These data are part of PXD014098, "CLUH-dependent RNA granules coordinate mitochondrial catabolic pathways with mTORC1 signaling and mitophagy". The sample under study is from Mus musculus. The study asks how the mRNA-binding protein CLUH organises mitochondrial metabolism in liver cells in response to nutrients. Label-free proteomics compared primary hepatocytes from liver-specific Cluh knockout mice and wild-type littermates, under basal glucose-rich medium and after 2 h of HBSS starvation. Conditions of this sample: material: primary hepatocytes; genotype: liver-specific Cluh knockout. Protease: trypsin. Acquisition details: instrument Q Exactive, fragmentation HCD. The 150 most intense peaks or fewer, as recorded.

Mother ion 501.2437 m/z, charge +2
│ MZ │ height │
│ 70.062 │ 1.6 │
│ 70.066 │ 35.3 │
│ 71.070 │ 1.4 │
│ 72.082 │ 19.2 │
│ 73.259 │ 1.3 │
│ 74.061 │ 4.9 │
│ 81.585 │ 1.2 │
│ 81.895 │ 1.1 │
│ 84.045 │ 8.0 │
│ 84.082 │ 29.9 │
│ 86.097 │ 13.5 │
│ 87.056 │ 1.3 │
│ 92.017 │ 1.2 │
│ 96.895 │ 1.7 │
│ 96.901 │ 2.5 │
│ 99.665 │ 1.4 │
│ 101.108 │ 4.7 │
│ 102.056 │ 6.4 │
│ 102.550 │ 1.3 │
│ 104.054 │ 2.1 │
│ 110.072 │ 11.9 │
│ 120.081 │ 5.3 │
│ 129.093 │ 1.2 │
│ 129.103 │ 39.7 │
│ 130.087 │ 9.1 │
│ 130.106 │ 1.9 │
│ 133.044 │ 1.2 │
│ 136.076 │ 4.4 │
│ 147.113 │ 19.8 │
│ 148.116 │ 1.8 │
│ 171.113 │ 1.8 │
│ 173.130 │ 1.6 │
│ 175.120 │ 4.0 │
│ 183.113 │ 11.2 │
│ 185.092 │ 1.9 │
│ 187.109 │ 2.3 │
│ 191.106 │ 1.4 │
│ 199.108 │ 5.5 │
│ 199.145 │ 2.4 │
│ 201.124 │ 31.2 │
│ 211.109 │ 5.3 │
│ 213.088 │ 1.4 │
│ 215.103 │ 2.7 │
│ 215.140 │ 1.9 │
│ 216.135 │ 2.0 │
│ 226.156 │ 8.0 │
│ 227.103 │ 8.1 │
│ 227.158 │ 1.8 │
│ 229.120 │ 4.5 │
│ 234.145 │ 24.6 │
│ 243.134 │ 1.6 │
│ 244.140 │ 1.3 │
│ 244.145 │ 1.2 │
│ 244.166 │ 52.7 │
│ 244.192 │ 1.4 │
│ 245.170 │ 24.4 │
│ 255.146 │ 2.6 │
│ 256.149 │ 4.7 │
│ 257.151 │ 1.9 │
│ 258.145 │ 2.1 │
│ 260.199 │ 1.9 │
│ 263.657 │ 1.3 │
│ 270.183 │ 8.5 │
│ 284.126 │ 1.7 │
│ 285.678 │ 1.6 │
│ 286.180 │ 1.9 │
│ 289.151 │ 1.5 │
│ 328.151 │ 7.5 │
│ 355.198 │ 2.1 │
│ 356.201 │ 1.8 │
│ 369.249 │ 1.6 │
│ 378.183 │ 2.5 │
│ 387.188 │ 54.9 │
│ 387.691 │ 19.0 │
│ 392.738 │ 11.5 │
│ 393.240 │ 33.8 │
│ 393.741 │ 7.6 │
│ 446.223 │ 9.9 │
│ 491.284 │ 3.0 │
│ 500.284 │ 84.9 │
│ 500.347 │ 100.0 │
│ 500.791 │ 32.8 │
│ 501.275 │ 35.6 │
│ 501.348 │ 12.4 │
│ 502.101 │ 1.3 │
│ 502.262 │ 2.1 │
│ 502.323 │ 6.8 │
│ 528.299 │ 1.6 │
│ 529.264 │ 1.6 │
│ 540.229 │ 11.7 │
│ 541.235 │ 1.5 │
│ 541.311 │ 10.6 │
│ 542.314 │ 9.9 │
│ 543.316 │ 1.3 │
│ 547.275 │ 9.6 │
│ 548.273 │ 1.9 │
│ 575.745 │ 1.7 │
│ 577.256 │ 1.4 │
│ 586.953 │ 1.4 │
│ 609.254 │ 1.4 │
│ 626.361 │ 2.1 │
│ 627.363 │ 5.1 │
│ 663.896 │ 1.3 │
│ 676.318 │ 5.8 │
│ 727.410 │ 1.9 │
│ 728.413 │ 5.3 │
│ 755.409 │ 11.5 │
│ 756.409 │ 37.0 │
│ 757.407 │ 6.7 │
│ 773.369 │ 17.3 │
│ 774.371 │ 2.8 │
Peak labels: 70.066: P immonium; 71.070: P immonium iso1; 72.082: V immonium; 74.061: T immonium; 84.045: E-H2O immonium; 84.082: K-NH3 immonium; 101.108: K immonium; 102.056: a1; 129.103: y1-H2O; 130.087: y1-NH3; 130.106: y1-H2O iso1; 147.113: y1; 148.116: y1 iso1; 201.124: a2; 211.109: b2-H2O; 215.103: y4-NH3^2+; 216.135: y2-H2O; 229.120: b2; 234.145: y2; 328.151: internal PET; 378.183: y7-H2O^2+; 387.188: y7^2+; 387.691: y7^2+ iso1; 446.223: y4; 529.264: y5-H2O; 540.229: internal PETPD; 541.235: internal PETPD iso1; 547.275: y5; 548.273: y5 iso1; 676.318: y6; 773.369: y7; 774.371: y7 iso1
Match: EVPETPDSK (high)
Modified residues: none; Calculated mass: 1000.4713 Da; Species: Mus musculus; Precursor neutral mass: 1000.473 Da